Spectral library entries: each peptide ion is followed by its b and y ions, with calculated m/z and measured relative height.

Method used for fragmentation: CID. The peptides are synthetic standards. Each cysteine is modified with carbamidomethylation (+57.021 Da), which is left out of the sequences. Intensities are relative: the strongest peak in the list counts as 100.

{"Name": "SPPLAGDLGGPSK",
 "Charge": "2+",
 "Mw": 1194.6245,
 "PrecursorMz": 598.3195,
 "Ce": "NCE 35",
 "msms": [[185.092, 6.0, "b2"], [282.145, 6.0, "b3"], [331.198, 2.0, "y3"], [388.219, 5.0, "y4"], [395.229, 13.0, "b4"], [445.241, 7.0, "y5"], [466.266, 31.0, "b5"], [506.277, 91.0, "y11^2+"], [523.287, 4.0, "b6"], [554.803, 35.0, "y12^2+"], [558.325, 11.0, "y6"], [638.314, 5.0, "b7"], [673.352, 6.0, "y7"], [730.373, 57.0, "y8"], [751.398, 4.0, "b8"], [801.410, 42.0, "y9"], [808.420, 4.0, "b9"], [865.441, 2.0, "b10"], [914.494, 13.0, "y10"], [1011.547, 100.0, "y11"], [1049.526, 2.0, "b12"]]}

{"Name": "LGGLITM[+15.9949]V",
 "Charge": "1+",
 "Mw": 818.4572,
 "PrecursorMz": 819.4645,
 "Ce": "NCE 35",
 "msms": [[265.122, 12.0, "y2"], [341.218, 26.0, "b4"], [366.169, 100.0, "y3"], [454.302, 34.0, "b5"], [479.253, 30.0, "y4"], [555.350, 31.0, "b6"], [592.337, 8.0, "y5"], [649.359, 17.0, "y6"], [702.385, 90.0, "b7"], [706.380, 6.0, "y7"]]}

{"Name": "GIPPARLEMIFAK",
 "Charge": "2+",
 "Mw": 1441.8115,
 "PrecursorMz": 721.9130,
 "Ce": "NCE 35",
 "msms": [[365.218, 4.0, "y3"], [426.238, 3.0, "y7^2+"], [478.302, 2.0, "y4"], [483.265, 1.0, "b9^2+"], [539.807, 5.0, "y9^2+"], [588.334, 2.0, "y10^2+"], [592.357, 2.0, "b6"], [609.343, 5.0, "y5"], [613.342, 3.0, "b11^2+"], [636.860, 100.0, "y11^2+"], [648.860, 4.0, "b12^2+"], [693.402, 14.0, "y12^2+"], [705.441, 6.0, "b7"], [834.483, 3.0, "b8"], [851.470, 2.0, "y7"], [965.524, 3.0, "b9"], [1078.608, 9.0, "y9"], [1175.661, 3.0, "y10"], [1225.676, 5.0, "b11"], [1272.713, 3.0, "y11"], [1296.713, 8.0, "b12"]]}

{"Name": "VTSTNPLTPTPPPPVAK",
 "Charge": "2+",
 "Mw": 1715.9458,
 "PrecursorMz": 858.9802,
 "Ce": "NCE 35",
 "msms": [[414.271, 2.0, "y4"], [503.246, 9.0, "b5"], [511.324, 2.0, "y5"], [608.377, 6.0, "y6"], [664.882, 4.0, "y13^2+"], [705.429, 25.0, "y7"], [713.383, 5.0, "b7"], [715.406, 2.0, "y14^2+"], [758.922, 8.0, "y15^2+"], [806.477, 2.0, "y8"], [809.446, 2.0, "y16^2+"], [814.430, 14.0, "b8"], [903.530, 100.0, "y9"], [1004.578, 28.0, "y10"], [1012.531, 11.0, "b10"], [1117.662, 4.0, "y11"], [1206.636, 1.0, "b12"], [1214.714, 57.0, "y12"], [1303.689, 1.0, "b13"], [1328.757, 5.0, "y13"], [1499.810, 2.0, "b15"], [1570.848, 3.0, "b16"]]}

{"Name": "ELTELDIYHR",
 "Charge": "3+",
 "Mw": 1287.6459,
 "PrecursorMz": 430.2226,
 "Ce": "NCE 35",
 "msms": [[175.119, 2.0, "y1"], [238.124, 1.0, "y3^2+"], [243.134, 2.0, "b2"], [294.666, 5.0, "y4^2+"], [344.182, 4.0, "b3"], [352.180, 68.0, "y5^2+"], [408.722, 100.0, "y6^2+"], [473.224, 77.0, "b4"], [475.241, 2.0, "y3"], [523.767, 83.0, "y8^2+"]]}

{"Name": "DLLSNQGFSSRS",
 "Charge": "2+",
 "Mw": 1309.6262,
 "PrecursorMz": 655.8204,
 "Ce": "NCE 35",
 "msms": [[229.118, 22.0, "b2"], [262.151, 9.0, "y2"], [342.202, 23.0, "b3"], [349.183, 16.0, "y3"], [384.685, 2.0, "y7^2+"], [429.234, 13.0, "b4"], [436.215, 68.0, "y4"], [441.707, 2.0, "y8^2+"], [485.223, 6.0, "y9^2+"], [541.765, 100.0, "y10^2+"], [543.277, 7.0, "b5"], [583.283, 17.0, "y5"], [598.307, 9.0, "y11^2+"], [603.299, 89.0, "b11^2+"], [640.305, 57.0, "y6"], [671.336, 17.0, "b6"], [728.357, 8.0, "b7"], [768.363, 24.0, "y7"], [875.426, 22.0, "b8"], [882.406, 35.0, "y8"], [962.458, 8.0, "b9"], [969.438, 92.0, "y9"], [1049.490, 5.0, "b10"], [1082.522, 13.0, "y10"]]}

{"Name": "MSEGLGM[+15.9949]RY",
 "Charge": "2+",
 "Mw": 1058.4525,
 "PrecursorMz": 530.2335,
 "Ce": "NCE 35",
 "msms": [[182.081, 2.0, "y1"], [219.080, 13.0, "b2"], [328.165, 2.0, "y5^2+"], [338.182, 11.0, "y2"], [348.122, 6.0, "b3"], [405.144, 6.0, "b4"], [421.197, 17.0, "y7^2+"], [439.697, 21.0, "b8^2+"], [464.713, 16.0, "y8^2+"], [485.218, 12.0, "y3"], [518.228, 20.0, "b5"], [542.239, 100.0, "y4"], [575.249, 1.0, "b6"], [655.323, 15.0, "y5"], [712.345, 53.0, "y6"], [722.285, 2.0, "b7"], [841.387, 34.0, "y7"], [878.386, 4.0, "b8"], [928.419, 23.0, "y8"]]}

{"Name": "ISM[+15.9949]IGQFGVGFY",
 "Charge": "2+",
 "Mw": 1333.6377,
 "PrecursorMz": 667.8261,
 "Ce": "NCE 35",
 "msms": [[329.150, 19.1, "y2"], [348.159, 13.2, "b3"], [386.171, 26.5, "y3"], [461.243, 19.1, "b4"], [485.239, 25.0, "y4"], [518.264, 14.7, "b5"], [542.261, 47.1, "y5"], [646.323, 100.0, "b6"], [689.329, 94.1, "y6"], [793.391, 48.5, "b7"], [817.388, 13.2, "y7"], [850.413, 11.8, "b8"], [874.409, 51.5, "y8"], [949.481, 54.4, "b9"], [987.493, 10.3, "y9"], [1006.503, 38.2, "b10"], [1134.529, 2.9, "y10"], [1153.571, 30.9, "b11"]]}

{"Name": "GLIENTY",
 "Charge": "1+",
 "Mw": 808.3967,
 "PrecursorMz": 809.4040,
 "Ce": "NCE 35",
 "msms": [[283.129, 2.0, "y2"], [284.197, 4.0, "b3"], [397.172, 10.0, "y3"], [413.239, 8.0, "b4"], [526.214, 14.0, "y4"], [527.282, 19.0, "b5"], [628.330, 100.0, "b6"], [639.298, 14.0, "y5"]]}

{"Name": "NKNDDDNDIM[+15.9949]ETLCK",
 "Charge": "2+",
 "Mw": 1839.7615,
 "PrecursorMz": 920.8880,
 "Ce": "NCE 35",
 "msms": [[307.143, 25.0, "y2"], [357.188, 8.3, "b3"], [420.228, 12.5, "y3"], [455.722, 4.2, "y7^2+"], [466.173, 4.2, "b8^2+"], [472.215, 20.8, "b4"], [521.275, 37.5, "y4"], [522.715, 8.3, "b9^2+"], [570.257, 8.3, "y9^2+"], [587.242, 54.2, "b5"], [627.771, 4.2, "y10^2+"], [650.318, 25.0, "y5"], [660.754, 8.3, "b11^2+"], [685.284, 16.7, "y11^2+"], [702.269, 75.0, "b6"], [711.278, 4.2, "b12^2+"], [742.798, 16.7, "y12^2+"], [767.820, 8.3, "b13^2+"], [797.353, 62.5, "y6"], [799.819, 12.5, "y13^2+"], [816.312, 20.8, "b7"], [847.835, 16.7, "b14^2+"], [863.867, 50.0, "y14^2+"], [910.437, 54.2, "y7"], [931.339, 33.3, "b8"], [1025.464, 25.0, "y8"], [1044.423, 25.0, "b9"], [1139.507, 100.0, "y9"], [1191.458, 25.0, "b10"], [1254.534, 100.0, "y10"], [1320.501, 29.2, "b11"], [1369.561, 41.7, "y11"], [1421.549, 16.7, "b12"], [1484.588, 37.5, "y12"], [1534.633, 50.0, "b13"], [1598.631, 70.8, "y13"], [1694.663, 8.3, "b14"]]}

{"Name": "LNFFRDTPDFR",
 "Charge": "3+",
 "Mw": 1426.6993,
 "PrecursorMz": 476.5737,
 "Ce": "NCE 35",
 "msms": [[175.119, 3.0, "y1"], [228.134, 15.0, "b2"], [267.637, 14.0, "y4^2+"], [318.161, 1.0, "y5^2+"], [322.187, 15.0, "y2"], [375.203, 4.0, "b3"], [397.203, 1.0, "b6^2+"], [437.214, 3.0, "y3"], [447.727, 15.0, "b7^2+"], [453.725, 4.0, "y7^2+"], [527.259, 19.0, "y8^2+"], [534.267, 25.0, "y4"], [553.767, 6.0, "b9^2+"], [600.793, 100.0, "y9^2+"], [635.315, 1.0, "y5"], [657.815, 15.0, "y10^2+"], [894.447, 4.0, "b7"]]}